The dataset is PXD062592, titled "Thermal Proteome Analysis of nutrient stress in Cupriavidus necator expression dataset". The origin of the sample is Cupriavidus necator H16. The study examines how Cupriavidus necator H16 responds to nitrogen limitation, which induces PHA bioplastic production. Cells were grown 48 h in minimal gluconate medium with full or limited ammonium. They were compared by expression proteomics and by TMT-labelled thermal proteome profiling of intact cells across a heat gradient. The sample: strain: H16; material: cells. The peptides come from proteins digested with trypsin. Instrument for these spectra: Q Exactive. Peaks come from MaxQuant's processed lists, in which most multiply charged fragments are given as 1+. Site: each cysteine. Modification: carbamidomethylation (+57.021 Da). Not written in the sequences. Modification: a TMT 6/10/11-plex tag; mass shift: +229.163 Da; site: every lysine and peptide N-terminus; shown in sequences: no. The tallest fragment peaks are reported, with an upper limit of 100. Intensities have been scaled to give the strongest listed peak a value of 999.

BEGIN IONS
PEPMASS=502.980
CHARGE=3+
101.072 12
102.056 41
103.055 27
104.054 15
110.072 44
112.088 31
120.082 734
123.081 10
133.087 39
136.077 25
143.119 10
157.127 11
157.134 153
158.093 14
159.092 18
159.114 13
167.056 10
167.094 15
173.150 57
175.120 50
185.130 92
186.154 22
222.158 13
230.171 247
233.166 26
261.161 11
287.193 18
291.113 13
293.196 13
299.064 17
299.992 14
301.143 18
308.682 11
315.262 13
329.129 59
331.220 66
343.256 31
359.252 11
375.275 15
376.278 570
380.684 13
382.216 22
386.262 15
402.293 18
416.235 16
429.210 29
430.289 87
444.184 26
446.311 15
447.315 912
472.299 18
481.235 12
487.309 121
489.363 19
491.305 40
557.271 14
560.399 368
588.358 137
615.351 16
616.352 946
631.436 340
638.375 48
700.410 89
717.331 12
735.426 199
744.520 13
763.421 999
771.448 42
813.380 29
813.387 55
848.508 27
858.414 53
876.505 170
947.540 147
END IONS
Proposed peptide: TVGEFIALAK
Posterior probability: 0.99
Monoisotopic mass: 1505.9223 Da; Share of listed intensity explained: 84%; Cleavages seen: 9 of 9; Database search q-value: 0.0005; Source protein: Probable extra-cytoplasmic solute receptor (H16_B0066, Q0K552); Protein positions: 138-147; Taxon: Cupriavidus necator; Precursor neutral mass: 1505.918 Da
Peak identities:
102.06	Imm-E
120.08	Imm-F
157.13	int. IA-CO
185.13	int. IA
230.17	cleaved tag
233.17	int. FI-CO
261.16	int. FI
331.22	b1
359.25	y1-NH3
376.28	y1
402.29	a2
430.29	b2
447.32	y2
487.31	b3
560.40	y3
588.36	a4
616.35	b4
631.44	y4
735.43	a5
744.52	y5
763.42	b5
848.51	a6
876.51	b6
947.54	b7